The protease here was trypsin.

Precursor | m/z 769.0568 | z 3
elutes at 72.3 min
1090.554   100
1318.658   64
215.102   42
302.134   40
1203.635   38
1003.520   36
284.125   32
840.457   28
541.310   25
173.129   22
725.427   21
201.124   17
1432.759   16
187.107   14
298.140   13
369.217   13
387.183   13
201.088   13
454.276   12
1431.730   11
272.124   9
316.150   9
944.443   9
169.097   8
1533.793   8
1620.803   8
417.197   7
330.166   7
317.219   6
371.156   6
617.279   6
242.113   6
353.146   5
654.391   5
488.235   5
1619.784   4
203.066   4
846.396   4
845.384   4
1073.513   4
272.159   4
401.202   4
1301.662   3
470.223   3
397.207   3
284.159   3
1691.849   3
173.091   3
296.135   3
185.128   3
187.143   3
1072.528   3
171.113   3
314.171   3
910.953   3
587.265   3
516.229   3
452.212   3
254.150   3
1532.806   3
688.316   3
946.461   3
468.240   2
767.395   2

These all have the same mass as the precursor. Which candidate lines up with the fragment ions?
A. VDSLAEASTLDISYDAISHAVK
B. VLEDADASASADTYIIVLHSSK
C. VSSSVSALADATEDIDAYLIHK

VDSLAEASTLDISYDAISHAVK (A).

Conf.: almost certain
Peak assignments: 171.113 int AV, 173.091 int AE-CO, 173.129 int SL-CO, 185.128 int LA, 187.107 a2, 201.088 int AE, 201.124 int SL, 203.066 int DS, 215.102 b2, 254.150 int SLA-H2O, 272.124 int AEA, 272.159 int SLA, 284.125 b3-H2O, 296.135 int SHA, 298.140 int DSL-H2O, 302.134 b3, 314.171 int LAE, 316.150 int DSL, 317.219 y3, 330.166 int TLD, 397.207 b4-H2O, 401.202 int SLAE, 417.197 int STLD, 454.276 y4, 468.240 b5-H2O, 541.310 y5, 654.391 y6, 725.427 y7, 840.457 y8, 1003.520 y9, 1072.528 y10-H2O, 1073.513 y10-NH3, 1090.554 y10, 1203.635 y11, 1318.658 y12, 1431.730 y13, 1532.806 y14